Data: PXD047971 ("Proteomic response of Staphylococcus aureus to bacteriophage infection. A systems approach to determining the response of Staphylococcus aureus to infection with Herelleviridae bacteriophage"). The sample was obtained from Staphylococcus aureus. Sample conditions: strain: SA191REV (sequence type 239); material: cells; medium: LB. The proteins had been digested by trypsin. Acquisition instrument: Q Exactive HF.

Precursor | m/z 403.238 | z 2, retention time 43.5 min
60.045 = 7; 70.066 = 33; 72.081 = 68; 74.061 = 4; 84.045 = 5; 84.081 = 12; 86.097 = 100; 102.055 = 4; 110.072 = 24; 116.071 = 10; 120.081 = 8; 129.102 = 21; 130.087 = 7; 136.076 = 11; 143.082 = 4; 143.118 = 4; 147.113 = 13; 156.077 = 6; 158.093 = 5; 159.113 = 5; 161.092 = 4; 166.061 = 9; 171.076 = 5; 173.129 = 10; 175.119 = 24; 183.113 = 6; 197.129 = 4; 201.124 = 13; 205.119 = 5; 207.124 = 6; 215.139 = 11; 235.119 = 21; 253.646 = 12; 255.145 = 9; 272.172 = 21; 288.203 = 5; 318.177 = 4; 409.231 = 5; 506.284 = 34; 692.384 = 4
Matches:
1. LSVPHPR [99%]
Mods: none
Matched intensity: 72%
Cleavages seen: 6 of 6
Neutral mass: 804.461 Da
Peak labels: imm(S) 60.045 | imm(P) 70.066 | imm(V) 72.081 | imm(L/I) 86.097 | imm(H) 110.072 | y1-NH3 158.093 | a2 173.129 | y1 175.119 | b2-H2O 183.113 | internal VP 197.129 | b2 201.124 | internal PH-CO 207.124 | internal PH 235.119 | y4²⁺ 253.646 | y2-NH3 255.145 | y2 272.172 | y3 409.231 | y4 506.284 | y6 692.384